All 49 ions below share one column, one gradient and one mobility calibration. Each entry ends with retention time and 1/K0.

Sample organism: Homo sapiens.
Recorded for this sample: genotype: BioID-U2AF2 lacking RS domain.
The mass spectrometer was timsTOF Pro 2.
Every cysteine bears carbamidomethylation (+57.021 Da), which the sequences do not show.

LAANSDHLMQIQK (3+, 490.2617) RT 45.1 min; 1/K0 = 0.858
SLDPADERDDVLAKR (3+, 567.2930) RT 45.0 min; 1/K0 = 0.857
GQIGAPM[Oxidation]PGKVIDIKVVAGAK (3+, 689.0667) RT 61.5 min; 1/K0 = 1.010
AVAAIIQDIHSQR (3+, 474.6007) RT 54.9 min; 1/K0 = 0.827
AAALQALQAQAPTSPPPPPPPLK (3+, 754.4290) RT 68.1 min; 1/K0 = 0.992
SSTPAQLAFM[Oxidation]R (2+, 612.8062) RT 52.8 min; 1/K0 = 0.938
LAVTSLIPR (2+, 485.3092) RT 71.2 min; 1/K0 = 0.855
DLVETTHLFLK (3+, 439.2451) RT 73.6 min; 1/K0 = 0.800
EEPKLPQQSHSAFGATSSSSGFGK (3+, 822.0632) RT 49.7 min; 1/K0 = 0.986
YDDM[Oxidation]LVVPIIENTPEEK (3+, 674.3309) RT 81.3 min; 1/K0 = 0.956
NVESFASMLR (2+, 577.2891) RT 69.6 min; 1/K0 = 0.911
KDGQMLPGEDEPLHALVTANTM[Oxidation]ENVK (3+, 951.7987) RT 68.8 min; 1/K0 = 1.072
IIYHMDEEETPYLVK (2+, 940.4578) RT 64.2 min; 1/K0 = 1.217
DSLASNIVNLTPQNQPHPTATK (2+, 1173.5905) RT 65.4 min; 1/K0 = 1.269
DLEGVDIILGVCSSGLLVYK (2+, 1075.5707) RT 104.0 min; 1/K0 = 1.247
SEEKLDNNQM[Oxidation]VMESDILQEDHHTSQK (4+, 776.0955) RT 50.9 min; 1/K0 = 0.979
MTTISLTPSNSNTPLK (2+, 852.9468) RT 64.4 min; 1/K0 = 1.095
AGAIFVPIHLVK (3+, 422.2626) RT 72.6 min; 1/K0 = 0.806
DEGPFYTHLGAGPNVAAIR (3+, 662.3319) RT 73.2 min; 1/K0 = 0.884
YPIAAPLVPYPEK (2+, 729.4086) RT 74.7 min; 1/K0 = 1.036
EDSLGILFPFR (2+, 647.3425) RT 95.7 min; 1/K0 = 0.963
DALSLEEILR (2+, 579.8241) RT 86.4 min; 1/K0 = 0.893
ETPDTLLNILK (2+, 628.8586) RT 84.2 min; 1/K0 = 0.943
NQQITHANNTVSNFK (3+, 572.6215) RT 34.5 min; 1/K0 = 0.864
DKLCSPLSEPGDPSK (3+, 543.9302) RT 47.6 min; 1/K0 = 0.809
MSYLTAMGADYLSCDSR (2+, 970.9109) RT 78.4 min; 1/K0 = 1.161
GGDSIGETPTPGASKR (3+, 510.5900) RT 30.7 min; 1/K0 = 0.851
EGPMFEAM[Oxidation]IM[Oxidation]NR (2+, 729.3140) RT 57.5 min; 1/K0 = 1.011
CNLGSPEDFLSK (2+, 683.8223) RT 65.5 min; 1/K0 = 0.989
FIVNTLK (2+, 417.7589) RT 54.9 min; 1/K0 = 0.805
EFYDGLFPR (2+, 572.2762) RT 76.1 min; 1/K0 = 0.925
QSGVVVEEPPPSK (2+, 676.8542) RT 40.1 min; 1/K0 = 0.981
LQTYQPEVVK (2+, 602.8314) RT 47.7 min; 1/K0 = 0.931
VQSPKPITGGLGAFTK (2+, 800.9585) RT 57.8 min; 1/K0 = 1.079
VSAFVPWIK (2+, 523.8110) RT 65.8 min; 1/K0 = 0.886
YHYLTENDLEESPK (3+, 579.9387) RT 51.9 min; 1/K0 = 0.866
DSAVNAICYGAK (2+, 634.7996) RT 49.4 min; 1/K0 = 0.956
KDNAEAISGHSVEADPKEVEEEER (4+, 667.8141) RT 43.1 min; 1/K0 = 0.967
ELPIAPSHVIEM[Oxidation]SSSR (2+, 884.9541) RT 58.5 min; 1/K0 = 1.137
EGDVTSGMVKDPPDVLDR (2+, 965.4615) RT 61.7 min; 1/K0 = 1.151
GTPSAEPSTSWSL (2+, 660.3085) RT 71.4 min; 1/K0 = 0.956
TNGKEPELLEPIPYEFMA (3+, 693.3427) RT 94.7 min; 1/K0 = 0.884
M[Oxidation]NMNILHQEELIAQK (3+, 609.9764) RT 61.1 min; 1/K0 = 0.878
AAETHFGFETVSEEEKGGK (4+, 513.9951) RT 48.4 min; 1/K0 = 0.832
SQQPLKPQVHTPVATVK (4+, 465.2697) RT 41.9 min; 1/K0 = 0.851
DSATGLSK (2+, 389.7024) RT 14.3 min; 1/K0 = 0.743
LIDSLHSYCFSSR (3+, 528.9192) RT 58.3 min; 1/K0 = 0.828
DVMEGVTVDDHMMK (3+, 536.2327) RT 60.4 min; 1/K0 = 0.863
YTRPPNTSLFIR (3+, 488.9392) RT 55.1 min; 1/K0 = 0.866